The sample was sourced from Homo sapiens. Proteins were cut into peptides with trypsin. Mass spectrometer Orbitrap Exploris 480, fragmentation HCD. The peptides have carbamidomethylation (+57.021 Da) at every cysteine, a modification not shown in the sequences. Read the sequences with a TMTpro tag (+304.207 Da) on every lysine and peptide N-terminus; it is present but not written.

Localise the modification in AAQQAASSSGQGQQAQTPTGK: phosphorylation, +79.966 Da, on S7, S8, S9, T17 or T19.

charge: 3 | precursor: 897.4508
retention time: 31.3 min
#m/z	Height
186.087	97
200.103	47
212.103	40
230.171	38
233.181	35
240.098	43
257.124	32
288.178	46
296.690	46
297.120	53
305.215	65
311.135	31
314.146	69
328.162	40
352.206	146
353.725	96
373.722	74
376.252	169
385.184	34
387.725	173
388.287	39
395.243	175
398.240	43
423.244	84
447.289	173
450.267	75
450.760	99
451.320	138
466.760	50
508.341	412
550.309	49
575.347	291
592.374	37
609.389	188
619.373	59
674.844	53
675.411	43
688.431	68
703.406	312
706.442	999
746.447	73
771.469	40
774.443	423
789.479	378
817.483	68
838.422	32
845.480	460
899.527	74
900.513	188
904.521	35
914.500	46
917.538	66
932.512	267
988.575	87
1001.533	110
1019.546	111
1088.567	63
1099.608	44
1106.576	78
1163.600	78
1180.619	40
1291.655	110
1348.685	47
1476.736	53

Answer: T17 (AAQQAASSSGQGQQAQT[Phospho]PTGK). The signal assigned to y4 2+ at 353.725, y3 at 609.389 and y4 at 706.442 is compatible with T17 and not with T19. The assignment to T17 agrees with b9 at 1106.576, b10 at 1163.600 and b11 at 1291.655, while the assignment to S9 does not. T17 fits b8 at 1019.546, b9 at 1106.576 and b11 at 1291.655; the alternative, S8, fails to.

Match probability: 0.99
Explained peaks:
y4	706.44
b6	845.48
b5	774.44
y2	508.34
y5-H3PO4	789.48
b4	703.41
b3	575.35
b7	932.51
y3	609.39
y5-H3PO4 2+	395.24
b2	447.29
b1	376.25
y1	451.32
b8	1019.55
b11	1291.66
b8-H2O	1001.53
internal GQ	186.09
y4 2+	353.73
y7-H3PO4	988.58
b9	1106.58
b10	1163.60
a5	746.45
internal QGQ	314.15
a6	817.48
y4-H2O	688.43
y6-H3PO4	917.54
whole tag	305.22
b9-H2O	1088.57
b13	1476.74
b12	1348.69
internal AQ	200.10
b7-H2O	914.50
a4	675.41
internal AQQ	328.16
a7	904.52
internal GQQA	385.18
internal QQ	257.12